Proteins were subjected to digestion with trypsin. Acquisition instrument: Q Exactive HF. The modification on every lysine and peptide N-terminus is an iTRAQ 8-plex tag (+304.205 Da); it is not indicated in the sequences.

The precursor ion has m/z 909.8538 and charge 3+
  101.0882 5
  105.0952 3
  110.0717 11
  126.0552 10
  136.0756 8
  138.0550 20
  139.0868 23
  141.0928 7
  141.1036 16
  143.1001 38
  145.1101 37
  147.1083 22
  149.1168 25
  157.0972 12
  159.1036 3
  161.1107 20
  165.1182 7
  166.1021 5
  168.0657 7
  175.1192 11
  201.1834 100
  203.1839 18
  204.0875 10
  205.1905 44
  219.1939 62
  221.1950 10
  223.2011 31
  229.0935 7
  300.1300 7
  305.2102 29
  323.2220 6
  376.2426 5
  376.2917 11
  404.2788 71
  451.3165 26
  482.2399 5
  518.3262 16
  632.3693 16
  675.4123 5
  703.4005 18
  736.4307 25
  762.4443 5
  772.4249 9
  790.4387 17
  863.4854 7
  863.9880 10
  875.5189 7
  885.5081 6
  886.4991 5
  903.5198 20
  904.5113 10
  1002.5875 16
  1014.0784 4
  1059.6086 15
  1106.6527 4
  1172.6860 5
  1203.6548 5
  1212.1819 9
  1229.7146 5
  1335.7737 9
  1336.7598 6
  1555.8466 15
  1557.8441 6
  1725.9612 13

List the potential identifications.
VNNASLVGIGYTQTLRPGMK
Assignment confidence: firm, 99%

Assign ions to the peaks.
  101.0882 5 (unknown)
  105.0952 3 (unknown)
  110.0717 11 (unknown)
  126.0552 10 (unknown)
  136.0756 8 (imm Y)
  138.0550 20 (unknown)
  139.0868 23 (unknown)
  141.0928 7 (unknown)
  141.1036 16 (unknown)
  143.1001 38 (unknown)
  145.1101 37 (unknown)
  147.1083 22 (unknown)
  149.1168 25 (unknown)
  157.0972 12 (unknown)
  159.1036 3 (unknown)
  161.1107 20 (unknown)
  165.1182 7 (unknown)
  166.1021 5 (unknown)
  168.0657 7 (unknown)
  175.1192 11 (unknown)
  201.1834 100 (unknown)
  203.1839 18 (unknown)
  204.0875 10 (unknown)
  205.1905 44 (unknown)
  219.1939 62 (unknown)
  221.1950 10 (unknown)
  223.2011 31 (unknown)
  229.0935 7 (unknown)
  300.1300 7 (NNA internal)
  305.2102 29 (cleaved tag)
  323.2220 6 (unknown)
  376.2426 5 (unknown)
  376.2917 11 (a1)
  404.2788 71 (b1)
  451.3165 26 (y1)
  482.2399 5 (unknown)
  518.3262 16 (b2)
  632.3693 16 (b3)
  675.4123 5 (a4)
  703.4005 18 (b4)
  736.4307 25 (y4)
  762.4443 5 (a5)
  772.4249 9 (b5-H2O)
  790.4387 17 (b5)
  863.4854 7 (y13^2)
  863.9880 10 (y13^2+i)
  875.5189 7 (y5-NH3)
  885.5081 6 (b6-H2O)
  886.4991 5 (b6-NH3)
  903.5198 20 (b6)
  904.5113 10 (y14-NH3^2)
  1002.5875 16 (b7)
  1014.0784 4 (unknown)
  1059.6086 15 (b8)
  1106.6527 4 (y7)
  1172.6860 5 (b9)
  1203.6548 5 (unknown)
  1212.1819 9 (unknown)
  1229.7146 5 (b10)
  1335.7737 9 (y9)
  1336.7598 6 (unknown)
  1555.8466 15 (y11)
  1557.8441 6 (unknown)
  1725.9612 13 (y13)

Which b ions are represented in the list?
b1, b2, b3, b4, b5, b6, b7, b8, b9 and b10.

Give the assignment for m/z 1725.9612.
For m/z 1725.9612, the assignment is y13: the last 13 residues (GIGYTQTLRPGMK), charge 1+.

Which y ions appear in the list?
y1, y4, y7, y9, y11 and y13.